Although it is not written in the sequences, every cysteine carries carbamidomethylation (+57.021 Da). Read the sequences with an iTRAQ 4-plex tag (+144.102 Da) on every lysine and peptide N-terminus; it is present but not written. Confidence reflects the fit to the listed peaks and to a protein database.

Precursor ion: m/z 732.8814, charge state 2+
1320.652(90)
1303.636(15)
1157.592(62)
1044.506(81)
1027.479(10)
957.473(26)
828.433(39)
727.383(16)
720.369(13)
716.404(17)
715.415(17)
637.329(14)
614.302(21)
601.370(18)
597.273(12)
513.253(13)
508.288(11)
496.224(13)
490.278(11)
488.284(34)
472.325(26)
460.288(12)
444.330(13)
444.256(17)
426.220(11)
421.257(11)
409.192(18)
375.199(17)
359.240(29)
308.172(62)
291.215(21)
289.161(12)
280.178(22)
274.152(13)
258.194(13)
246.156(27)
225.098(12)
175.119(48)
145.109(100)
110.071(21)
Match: YLSETLTSHNR (0.99)
PTMs: only the fixed ones
Molecular formula: C60[13C]3H101N18[15N]O21
Precursor mass error: -0.5 ppm
Matched intensity: 64%
Backbone bonds with an ion: 10 of 10
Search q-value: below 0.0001
Source protein: Leucine-rich repeat-containing protein 34 (Lrrc34, Q9DAM1)
Protein's organism: Mus musculus
Precursor neutral mass: 1463.748 Da
Stretches of unproven order: none
Annotated peaks: 175.12 y1; 289.16 y2; 426.22 y3; 513.25 y4; 614.30 y5; 727.38 y6; 828.43 y7; 957.47 y8; 1044.51 y9; 1157.59 y10; 308.17 b1; 421.26 b2; 508.29 b3; 637.33 b4; 409.19 y3-NH3; 496.22 y4-NH3; 597.27 y5-NH3; 1027.48 y9-NH3; 490.28 b3-H2O; 720.37 b5-H2O; 280.18 a1; 225.10 int(SH); 110.07 immonium H; 145.11 tag ion

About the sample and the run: The specimen is from Mus musculus. Experimental condition: material: sperm; itraq mix: Cmtm4 knockout and wild type. Digestion enzyme: trypsin. Recorded on Q Exactive.